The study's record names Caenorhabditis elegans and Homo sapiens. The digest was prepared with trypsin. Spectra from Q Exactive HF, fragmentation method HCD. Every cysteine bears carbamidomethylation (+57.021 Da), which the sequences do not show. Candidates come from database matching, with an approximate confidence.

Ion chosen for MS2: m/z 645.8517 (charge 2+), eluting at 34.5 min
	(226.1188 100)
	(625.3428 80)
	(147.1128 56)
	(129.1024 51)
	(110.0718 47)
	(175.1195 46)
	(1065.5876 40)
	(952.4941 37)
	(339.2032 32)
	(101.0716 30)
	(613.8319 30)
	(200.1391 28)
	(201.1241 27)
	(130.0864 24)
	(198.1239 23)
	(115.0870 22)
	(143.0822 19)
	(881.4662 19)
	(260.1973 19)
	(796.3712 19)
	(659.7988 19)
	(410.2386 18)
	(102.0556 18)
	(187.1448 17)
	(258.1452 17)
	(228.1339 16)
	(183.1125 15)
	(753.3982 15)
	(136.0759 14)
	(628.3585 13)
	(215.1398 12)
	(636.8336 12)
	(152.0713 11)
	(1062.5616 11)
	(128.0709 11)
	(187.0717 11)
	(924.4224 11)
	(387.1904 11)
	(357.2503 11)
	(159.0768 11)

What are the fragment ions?
- 175.12: y1
- 625.34: y5
- 753.40: y6
- 881.47: y7
- 952.49: y8
- 1065.59: y9
- 226.12: b2
- 339.20: b3
- 410.24: b4
- 198.12: a2
- 636.83: prec-H2O++
- 101.07: imm Q

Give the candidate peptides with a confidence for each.
PQLAQQPPQQR
How sure: 99%
Could also be: nothing close

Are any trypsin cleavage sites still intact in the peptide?
Missed cleavages: none.